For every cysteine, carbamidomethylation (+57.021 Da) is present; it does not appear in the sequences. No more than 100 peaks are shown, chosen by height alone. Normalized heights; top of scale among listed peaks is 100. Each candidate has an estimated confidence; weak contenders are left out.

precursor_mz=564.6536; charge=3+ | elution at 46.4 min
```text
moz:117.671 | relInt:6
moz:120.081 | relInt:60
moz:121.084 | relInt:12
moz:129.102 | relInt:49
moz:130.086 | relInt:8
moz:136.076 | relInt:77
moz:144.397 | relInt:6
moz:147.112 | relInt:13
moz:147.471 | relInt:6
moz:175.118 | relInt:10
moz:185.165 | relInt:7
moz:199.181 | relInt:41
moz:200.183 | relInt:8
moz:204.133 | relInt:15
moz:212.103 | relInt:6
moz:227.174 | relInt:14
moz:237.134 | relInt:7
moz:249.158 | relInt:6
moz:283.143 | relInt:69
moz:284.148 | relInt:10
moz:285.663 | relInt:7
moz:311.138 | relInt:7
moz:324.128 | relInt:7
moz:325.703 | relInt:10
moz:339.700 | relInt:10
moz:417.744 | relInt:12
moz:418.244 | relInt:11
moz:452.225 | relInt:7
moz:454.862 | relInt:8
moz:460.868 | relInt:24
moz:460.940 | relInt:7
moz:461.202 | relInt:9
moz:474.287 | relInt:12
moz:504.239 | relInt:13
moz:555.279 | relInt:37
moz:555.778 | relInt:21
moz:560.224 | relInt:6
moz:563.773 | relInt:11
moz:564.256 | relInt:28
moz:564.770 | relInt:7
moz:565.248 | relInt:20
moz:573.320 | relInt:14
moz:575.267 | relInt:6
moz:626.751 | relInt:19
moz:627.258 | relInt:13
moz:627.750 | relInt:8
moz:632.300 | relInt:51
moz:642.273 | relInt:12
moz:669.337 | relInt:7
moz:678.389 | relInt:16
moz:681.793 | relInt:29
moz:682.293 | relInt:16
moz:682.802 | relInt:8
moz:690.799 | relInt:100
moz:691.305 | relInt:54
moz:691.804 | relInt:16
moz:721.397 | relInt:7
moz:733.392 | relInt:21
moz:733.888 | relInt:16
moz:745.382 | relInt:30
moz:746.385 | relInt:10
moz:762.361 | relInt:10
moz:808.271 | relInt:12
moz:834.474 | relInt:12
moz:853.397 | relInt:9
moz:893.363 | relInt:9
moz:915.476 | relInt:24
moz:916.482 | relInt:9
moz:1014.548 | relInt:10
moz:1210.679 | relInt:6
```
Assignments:
| m/z | ion |
|---|---|
| 129.10 | y(1)-18 |
| 130.09 | y(1)-17 |
| 147.11 | y(1) |
| 199.18 | a(2) |
| 200.18 | a(2) iso1 |
| 204.13 | y(2) |
| 227.17 | b(2) |
| 324.13 | int. GEH |
| 339.70 | b(6)(2+) |
| 417.74 | b(8)(2+) |
| 418.24 | b(8)(2+) iso1 |
| 452.23 | int. KGEH |
| 474.29 | b(9)(2+) |
| 504.24 | y(5) |
| 575.27 | y(6) |
| 632.30 | y(7) |
| 669.34 | y(14)(2+) |
| 678.39 | b(6) |
| 733.39 | y(15)(2+) |
| 733.89 | y(15)(2+) iso1 |
| 745.38 | y(8) |
| 746.39 | y(8) iso1 |
| 834.47 | b(8) |
| 915.48 | y(10) |
| 916.48 | y(10) iso1 |
| 1014.55 | y(11) |
Interpretation: LLKGEHVGLIGANGEGK
Estimated probability: 99%
Formula: C74H126N22O23
Theoretical neutral mass: 1690.9366 Da
Precursor mass error: +1.4 ppm
Intensity explained: 34%
Bonds covered: 11 of 16
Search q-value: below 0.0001
Protein match: ABC efflux transporter ATP-binding protein (BATR1942_01305, A0ABN3Z5I5)
Position in protein: 26-42
Taxon: Bacillus atrophaeus
Order taken from the database: G4-H6, N13-E15

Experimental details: Origin (species): Bacillus atrophaeus ATCC 9372. Shotgun proteomics was used to catalogue the proteome of Bacillus atrophaeus spores, a biological indicator used to test decontamination procedures. Four spore protein samples were analysed. The sample: strain: ATCC 9372; material: spores; extract: SDS-PAGE single band, trypsin digest. Digest: trypsin. The peptides were measured on Q Exactive HF.